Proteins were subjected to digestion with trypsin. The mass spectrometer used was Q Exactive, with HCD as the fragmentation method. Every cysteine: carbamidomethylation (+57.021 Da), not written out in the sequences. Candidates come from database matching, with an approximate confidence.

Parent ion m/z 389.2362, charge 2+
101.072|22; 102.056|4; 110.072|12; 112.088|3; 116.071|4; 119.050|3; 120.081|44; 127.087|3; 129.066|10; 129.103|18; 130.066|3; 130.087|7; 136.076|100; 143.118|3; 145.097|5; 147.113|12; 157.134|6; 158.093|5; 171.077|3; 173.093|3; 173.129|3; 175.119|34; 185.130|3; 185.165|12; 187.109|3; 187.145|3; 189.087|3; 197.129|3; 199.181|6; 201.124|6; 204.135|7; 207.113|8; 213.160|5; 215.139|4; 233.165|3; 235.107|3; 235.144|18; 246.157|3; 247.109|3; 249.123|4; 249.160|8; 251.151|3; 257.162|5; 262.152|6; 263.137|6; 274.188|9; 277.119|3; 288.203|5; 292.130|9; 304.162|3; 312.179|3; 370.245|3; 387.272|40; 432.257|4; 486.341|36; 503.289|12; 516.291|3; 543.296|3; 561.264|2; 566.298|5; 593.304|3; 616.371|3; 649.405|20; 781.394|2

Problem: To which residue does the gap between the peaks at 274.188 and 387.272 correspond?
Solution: Delta = 113.084; match: leucine or isoleucine (L/I) (residue mass 113.084).

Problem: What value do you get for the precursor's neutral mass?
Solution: M = (m/z − 1.00728) × 2 = 776.458 Da.

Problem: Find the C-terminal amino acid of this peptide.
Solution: Arginine (R).

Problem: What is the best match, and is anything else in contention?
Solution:
1. GAYVIVR (0.98)

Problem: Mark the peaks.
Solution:
m/z 175.119: y1
m/z 274.188: y2
m/z 387.272: y3
m/z 486.341: y4
m/z 649.405: y5
m/z 129.066: b2
m/z 292.130: b3
m/z 158.093: y1-NH3
m/z 257.162: y2-NH3
m/z 370.245: y3-NH3
m/z 101.072: a2
m/z 185.165: internal VI-CO
m/z 207.113: internal AY-CO
m/z 213.160: internal VI
m/z 235.107: internal AY
m/z 235.144: internal YV-CO
m/z 263.137: internal YV
m/z 112.088: immonium R-NH3
m/z 136.076: immonium Y

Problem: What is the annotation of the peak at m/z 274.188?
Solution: For m/z 274.188, the assignment is y2: the last 2 residues (VR), charge 1+.

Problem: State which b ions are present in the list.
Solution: b2 and b3.

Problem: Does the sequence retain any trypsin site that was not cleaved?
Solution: It has none.